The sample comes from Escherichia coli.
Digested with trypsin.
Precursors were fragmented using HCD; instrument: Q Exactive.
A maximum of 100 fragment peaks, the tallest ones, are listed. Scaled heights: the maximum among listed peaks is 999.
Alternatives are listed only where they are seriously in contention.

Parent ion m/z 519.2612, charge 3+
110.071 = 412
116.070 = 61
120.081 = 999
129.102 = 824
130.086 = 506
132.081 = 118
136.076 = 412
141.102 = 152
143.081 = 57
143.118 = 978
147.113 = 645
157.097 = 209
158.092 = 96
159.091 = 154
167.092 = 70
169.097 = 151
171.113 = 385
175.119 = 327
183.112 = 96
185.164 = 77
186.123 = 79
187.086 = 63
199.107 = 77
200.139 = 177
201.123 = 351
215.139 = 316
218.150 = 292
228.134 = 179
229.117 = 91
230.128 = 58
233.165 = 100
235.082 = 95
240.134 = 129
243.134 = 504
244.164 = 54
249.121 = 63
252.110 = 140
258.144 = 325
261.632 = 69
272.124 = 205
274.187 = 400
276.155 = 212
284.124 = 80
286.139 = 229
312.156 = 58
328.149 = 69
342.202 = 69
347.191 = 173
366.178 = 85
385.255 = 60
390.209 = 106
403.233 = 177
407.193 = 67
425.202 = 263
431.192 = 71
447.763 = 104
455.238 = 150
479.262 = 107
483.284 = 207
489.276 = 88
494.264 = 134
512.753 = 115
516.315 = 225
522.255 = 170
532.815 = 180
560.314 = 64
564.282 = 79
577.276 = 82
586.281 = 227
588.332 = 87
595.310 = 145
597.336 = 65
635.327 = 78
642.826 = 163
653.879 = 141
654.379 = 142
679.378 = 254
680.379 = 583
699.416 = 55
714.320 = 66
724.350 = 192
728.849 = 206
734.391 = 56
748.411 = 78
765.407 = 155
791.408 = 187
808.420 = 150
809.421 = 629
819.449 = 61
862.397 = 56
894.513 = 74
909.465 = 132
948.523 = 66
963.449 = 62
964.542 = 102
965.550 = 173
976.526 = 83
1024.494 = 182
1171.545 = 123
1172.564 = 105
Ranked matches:
* VGDLFDK[Carbamidomethyl]ETFAEK, probability 90%
Formula: C70H106N16O24 | Calculated monoisotopic mass: 1554.7566 Da | Error: +3.3 ppm
Fragment assignments: Imm-F = 120.081 | a2 = 129.102 | y1-NH3 = 130.086 | y1 = 147.113 | b2 = 157.097 | y2-H2O = 258.144 | b3 = 272.124 | y2 = 276.155 | int. GDL = 286.139 | y3 = 347.191 | y7²⁺ = 455.238 | y4 = 494.264 | y8²⁺ = 512.753 | y9-H2O²⁺ = 577.276 | y9²⁺ = 586.281 | y5 = 595.310 | y10²⁺ = 642.826 | y6 = 724.350 | y12²⁺ = 728.849 | y7 = 909.465 | y8 = 1024.494